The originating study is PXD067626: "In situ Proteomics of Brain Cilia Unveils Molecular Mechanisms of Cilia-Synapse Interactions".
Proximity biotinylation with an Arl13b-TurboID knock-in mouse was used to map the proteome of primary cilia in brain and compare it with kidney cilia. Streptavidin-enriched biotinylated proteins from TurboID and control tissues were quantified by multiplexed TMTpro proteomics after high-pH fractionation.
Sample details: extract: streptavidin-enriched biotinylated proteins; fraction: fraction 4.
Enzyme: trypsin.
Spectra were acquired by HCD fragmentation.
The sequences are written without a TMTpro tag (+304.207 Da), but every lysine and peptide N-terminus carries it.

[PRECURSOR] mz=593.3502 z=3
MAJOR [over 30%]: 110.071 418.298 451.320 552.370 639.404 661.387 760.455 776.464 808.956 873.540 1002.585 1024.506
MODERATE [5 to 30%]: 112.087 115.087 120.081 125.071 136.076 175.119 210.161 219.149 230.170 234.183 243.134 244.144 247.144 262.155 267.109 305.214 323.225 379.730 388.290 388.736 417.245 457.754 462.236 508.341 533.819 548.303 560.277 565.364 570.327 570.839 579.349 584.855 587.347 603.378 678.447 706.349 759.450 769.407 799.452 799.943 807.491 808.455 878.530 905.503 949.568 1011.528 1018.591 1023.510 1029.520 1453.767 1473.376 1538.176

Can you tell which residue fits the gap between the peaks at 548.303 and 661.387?
Gap of 113.084 observed, consistent with residue mass 113.084 for leucine or isoleucine (L/I).

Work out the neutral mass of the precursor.
Computed: 1777.029 Da. Method: (m/z − 1.00728) × 3.

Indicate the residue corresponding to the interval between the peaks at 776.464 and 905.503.
Subtraction gives 129.039, which matches the residue mass of glutamate (E) (129.043).

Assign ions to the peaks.
451.320: y1 +K; 552.370: y2 +T; 639.404: y3 +S; 776.464: y4 +H; 388.736: y4^2; 905.503: y5 +E; 1018.591: y6 +L; 548.303: b3 +GEG; 661.387: b4 +L; 760.455: b5 +V; 873.540: b6 +L; 1002.585: b7 +E; 570.327: b8^2 +H; 379.730: y4-H2O^2; 587.347: parent-H2O^3; 243.134: int LE; 267.109: int EH; 110.071: immonium H; 305.214: tag ion

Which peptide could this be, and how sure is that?
GEGLVLEHSTK 99%